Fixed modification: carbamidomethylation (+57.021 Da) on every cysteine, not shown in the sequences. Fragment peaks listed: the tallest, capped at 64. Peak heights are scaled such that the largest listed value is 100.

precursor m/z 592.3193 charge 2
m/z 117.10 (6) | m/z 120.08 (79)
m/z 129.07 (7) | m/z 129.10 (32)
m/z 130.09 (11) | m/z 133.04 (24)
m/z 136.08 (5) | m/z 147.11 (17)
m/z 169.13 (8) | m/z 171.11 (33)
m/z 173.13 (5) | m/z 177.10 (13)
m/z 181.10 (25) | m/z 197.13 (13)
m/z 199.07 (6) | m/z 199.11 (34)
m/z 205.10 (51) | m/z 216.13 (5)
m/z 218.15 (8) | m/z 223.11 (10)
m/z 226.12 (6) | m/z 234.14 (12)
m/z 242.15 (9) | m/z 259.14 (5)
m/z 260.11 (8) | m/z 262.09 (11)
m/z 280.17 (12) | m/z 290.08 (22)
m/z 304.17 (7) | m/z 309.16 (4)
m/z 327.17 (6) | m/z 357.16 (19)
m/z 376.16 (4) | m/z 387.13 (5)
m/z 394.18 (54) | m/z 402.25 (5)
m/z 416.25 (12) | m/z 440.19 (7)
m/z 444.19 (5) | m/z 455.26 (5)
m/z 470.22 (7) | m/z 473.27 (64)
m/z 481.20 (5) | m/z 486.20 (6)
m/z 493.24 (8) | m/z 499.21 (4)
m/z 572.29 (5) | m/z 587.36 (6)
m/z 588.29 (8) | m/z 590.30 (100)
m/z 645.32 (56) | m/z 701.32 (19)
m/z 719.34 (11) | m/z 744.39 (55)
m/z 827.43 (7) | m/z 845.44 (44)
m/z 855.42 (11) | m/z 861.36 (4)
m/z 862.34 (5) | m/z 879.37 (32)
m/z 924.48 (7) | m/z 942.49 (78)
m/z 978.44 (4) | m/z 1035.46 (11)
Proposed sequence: GALPTVGDGPTAK
Estimated probability: 99%
PTMs: none
Formula: C51H86N14O18
Matched intensity: 37%
Cleavages seen: 10 of 12
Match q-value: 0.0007
Measured neutral mass: 1182.624 Da
Peak identities: 147.11: y1 | 218.15: y2 | 416.25: y4 | 473.27: y5 | 588.29: y6 | 645.32: y7 | 744.39: y8 | 845.44: y9 | 942.49: y10 | 129.07: b2 | 242.15: b3 | 129.10: y1-H2O | 130.09: y1-NH3 | 455.26: y5-H2O | 827.43: y9-H2O | 924.48: y10-H2O | 327.17: internal GPTA | 470.22: internal PTVGD

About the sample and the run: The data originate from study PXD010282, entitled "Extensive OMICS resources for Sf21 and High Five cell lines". The study covers Spodoptera frugiperda and Trichoplusia ni. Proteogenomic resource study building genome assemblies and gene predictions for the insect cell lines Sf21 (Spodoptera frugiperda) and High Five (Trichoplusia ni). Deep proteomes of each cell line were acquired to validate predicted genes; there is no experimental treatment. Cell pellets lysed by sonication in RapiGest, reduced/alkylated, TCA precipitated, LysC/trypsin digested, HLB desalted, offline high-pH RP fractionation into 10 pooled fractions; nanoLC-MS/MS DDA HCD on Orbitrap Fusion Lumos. Sample details: strain: Sf21; material: cells; extract: tryptic peptides, high pH reversed-phase prefractionated; method: MaxQuant Andromeda peak list, HCD FTMS. Digestion: trypsin. Note that fragments of known charge are reported as if singly charged.